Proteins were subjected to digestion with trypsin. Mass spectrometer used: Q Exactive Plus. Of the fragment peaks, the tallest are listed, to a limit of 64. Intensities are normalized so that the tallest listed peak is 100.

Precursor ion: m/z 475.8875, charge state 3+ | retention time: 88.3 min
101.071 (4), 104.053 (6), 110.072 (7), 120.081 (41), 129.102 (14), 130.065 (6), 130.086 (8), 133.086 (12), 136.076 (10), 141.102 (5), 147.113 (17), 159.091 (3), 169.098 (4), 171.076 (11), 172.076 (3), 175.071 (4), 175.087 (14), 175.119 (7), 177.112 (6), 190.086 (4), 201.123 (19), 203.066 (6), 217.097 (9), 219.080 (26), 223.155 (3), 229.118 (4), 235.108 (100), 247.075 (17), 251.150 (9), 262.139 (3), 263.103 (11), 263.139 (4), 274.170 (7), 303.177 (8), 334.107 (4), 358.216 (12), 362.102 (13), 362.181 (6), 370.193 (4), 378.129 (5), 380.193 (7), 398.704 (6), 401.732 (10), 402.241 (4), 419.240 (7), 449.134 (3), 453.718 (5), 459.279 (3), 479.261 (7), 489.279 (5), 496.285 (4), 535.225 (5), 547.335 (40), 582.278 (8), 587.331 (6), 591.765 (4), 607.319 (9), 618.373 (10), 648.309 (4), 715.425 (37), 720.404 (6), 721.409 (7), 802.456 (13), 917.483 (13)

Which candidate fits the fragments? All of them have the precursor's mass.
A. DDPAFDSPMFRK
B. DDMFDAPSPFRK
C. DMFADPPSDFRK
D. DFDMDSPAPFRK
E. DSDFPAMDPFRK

D, which is DFDMDSPAPFRK.

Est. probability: 99%
Fragment annotation: 235.108 (a2+), 120.081 (imm. F), 547.335 (y4+), 715.425 (y6+), 219.080 (internal DM-CO), 147.113 (y1+), 247.075 (internal DM), 129.102 (y1-H2O+), 362.102 (internal DMD), 802.456 (y7+), 917.483 (y8+), 358.216 (y6++), 263.103 (b2+), 401.732 (y7++), 618.373 (y5+), 582.278 (y10++), 130.086 (y1-NH3+), 274.170 (y4++), 104.053 (imm. M), 203.066 (internal DS), 141.102 (internal PA-CO), 378.129 (b3+), 169.098 (internal PA), 334.107 (internal MDS), 175.071 (internal DS-CO), 449.134 (internal DMDS)